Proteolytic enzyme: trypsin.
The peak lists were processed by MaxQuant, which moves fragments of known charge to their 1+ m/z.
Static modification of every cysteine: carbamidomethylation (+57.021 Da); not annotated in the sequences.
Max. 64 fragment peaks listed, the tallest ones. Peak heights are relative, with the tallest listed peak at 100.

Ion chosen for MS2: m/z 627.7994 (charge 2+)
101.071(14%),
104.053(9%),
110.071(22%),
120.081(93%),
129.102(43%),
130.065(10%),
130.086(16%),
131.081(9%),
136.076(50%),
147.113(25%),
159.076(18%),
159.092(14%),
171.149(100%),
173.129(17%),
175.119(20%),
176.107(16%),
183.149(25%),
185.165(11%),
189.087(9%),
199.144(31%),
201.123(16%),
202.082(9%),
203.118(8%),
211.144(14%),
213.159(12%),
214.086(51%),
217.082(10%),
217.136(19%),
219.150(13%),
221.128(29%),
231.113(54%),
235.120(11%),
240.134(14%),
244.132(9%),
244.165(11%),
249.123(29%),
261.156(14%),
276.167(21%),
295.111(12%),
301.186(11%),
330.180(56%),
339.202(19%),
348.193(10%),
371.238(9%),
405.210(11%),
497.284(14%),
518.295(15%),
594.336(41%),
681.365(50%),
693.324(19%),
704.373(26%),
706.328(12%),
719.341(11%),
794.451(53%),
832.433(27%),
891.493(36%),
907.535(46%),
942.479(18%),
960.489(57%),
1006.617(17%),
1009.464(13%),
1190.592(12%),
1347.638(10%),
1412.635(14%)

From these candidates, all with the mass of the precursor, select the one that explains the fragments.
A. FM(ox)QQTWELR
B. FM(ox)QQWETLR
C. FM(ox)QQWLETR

Choose C, FM(ox)QQWLETR. Matched b and y ions per candidate: 5 for A, 6 for B and 8 for C.

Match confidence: 0.99
Fragment assignments:
120.081 immonium F
960.489 y7
231.113 b2-CH4SO
832.433 y6
704.373 y5
276.167 y2
175.119 y1
942.479 y7-H2O
518.295 y4
159.092 immonium W
101.071 immonium Q
295.111 b2
405.210 y3
104.053 immonium M